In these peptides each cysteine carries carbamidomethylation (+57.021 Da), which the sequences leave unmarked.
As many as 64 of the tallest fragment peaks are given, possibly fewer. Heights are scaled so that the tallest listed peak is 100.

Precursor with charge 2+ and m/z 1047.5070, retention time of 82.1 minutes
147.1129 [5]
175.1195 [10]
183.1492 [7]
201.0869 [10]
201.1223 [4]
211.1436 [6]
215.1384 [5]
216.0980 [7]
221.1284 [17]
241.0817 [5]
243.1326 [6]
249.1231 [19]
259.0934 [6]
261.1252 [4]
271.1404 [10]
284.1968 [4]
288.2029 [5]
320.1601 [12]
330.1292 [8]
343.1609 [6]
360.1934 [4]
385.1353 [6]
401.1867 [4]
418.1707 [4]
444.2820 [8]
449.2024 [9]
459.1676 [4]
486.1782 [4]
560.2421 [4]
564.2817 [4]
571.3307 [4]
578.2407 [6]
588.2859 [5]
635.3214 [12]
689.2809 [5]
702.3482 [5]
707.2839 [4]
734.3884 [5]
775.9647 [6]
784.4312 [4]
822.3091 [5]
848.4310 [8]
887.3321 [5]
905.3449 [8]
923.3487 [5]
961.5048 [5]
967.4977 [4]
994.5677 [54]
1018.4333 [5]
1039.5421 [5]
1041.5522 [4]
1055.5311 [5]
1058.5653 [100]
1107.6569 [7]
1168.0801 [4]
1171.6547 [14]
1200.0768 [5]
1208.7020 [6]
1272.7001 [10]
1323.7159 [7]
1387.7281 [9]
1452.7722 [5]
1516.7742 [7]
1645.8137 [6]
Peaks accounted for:
| m/z | ion |
|---|---|
| 175.1195 | y1 +R |
| 288.2029 | y2 +L |
| 564.2817 | y4 +M[Oxidation]E |
| 635.3214 | y5 +A |
| 734.3884 | y6 +V |
| 848.4310 | y7 +N |
| 961.5048 | y8 +L |
| 1058.5653 | y9 +P |
| 1171.6547 | y10 +L |
| 1272.7001 | y11 +T |
| 1387.7281 | y12 +D |
| 1516.7742 | y13 +E |
| 1645.8137 | y14 +E |
| 249.1231 | b2 +TF |
| 320.1601 | b3 +A |
| 449.2024 | b4 +E |
| 578.2407 | b5 +E |
| 707.2839 | b6 +E |
| 822.3091 | b7 +D |
| 784.4312 | y7-CH4SO |
| 994.5677 | y9-CH4SO |
| 1041.5522 | y9-NH3 |
| 1107.6569 | y10-CH4SO |
| 1208.7020 | y11-CH4SO |
| 1452.7722 | y13-CH4SO |
| 560.2421 | b5-H2O |
| 689.2809 | b6-H2O |
| 905.3449 | b8-H2O |
| 1018.4333 | b9-H2O |
| 221.1284 | a2 |
| 183.1492 | int LP-CO |
| 201.0869 | int AE |
| 211.1436 | int LP |
| 215.1384 | int TL |
| 241.0817 | int EE-H2O |
| 243.1326 | int EL |
| 259.0934 | int EE |
| 330.1292 | int AEE |
Best hit: TFAEEEDTLPLNVAM[Oxidation]ELR
Est. probability: 99%
Modified residues: oxidation on M15
Formula: C90H144N22O33S
Calculated monoisotopic mass: 2092.9987 Da
Error: +0.4 ppm
Matched intensity: 75%
Cleavages seen: 15 of 17
Neutral mass: 2092.999 Da
Order taken from the database: T1-F2, M15-E16

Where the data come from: The material is from Ectocarpus siliculosus. The digesting enzyme was trypsin. Acquisition: HCD on Q Exactive HF-X.